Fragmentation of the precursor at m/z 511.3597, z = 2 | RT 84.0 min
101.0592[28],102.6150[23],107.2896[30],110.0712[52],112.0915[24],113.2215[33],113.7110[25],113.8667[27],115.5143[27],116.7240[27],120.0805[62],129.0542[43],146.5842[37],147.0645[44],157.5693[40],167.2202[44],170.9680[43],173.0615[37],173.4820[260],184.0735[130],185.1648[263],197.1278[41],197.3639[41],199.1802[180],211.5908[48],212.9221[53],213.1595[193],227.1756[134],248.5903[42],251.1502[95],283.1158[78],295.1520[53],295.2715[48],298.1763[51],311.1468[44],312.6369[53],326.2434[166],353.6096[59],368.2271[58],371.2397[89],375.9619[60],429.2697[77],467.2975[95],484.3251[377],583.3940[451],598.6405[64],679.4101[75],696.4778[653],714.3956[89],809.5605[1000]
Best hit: VIILVPVRL (prob. 0.98)
Mods: none
Molecular formula: C50H92N12O10
Monoisotopic mass: 1020.7059 Da
Error: -1.1 ppm
Share of listed intensity explained: 62%
Cleavages seen: 4 of 8
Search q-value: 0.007
From protein: Cysteine protease ATG4C (ATG4C, Q96DT6)
Position in protein: 289-297
Residues whose order the peaks leave open: V1-I2, P6-L9
Marked peaks: 185.1648 a2; 197.1278 int. VP; 199.1802 int. II-28; 213.1595 b2; 227.1756 int. II; 326.2434 b3; 467.2975 y4-17; 484.3251 y4; 583.3940 y5; 696.4778 y6; 809.5605 y7

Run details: The biological source of the sample is Homo sapiens. Sample details: run type: fraction series; strain: SK-N-MC expressing HLA-A*02:01; material: cells; health: Ewing sarcoma; treatment: untreated; extract: HLA class I peptides (bb7.2 immunoprecipitation); fraction: 8. The peptides were not produced by a protease digestion step. The peptides were measured on Orbitrap Fusion.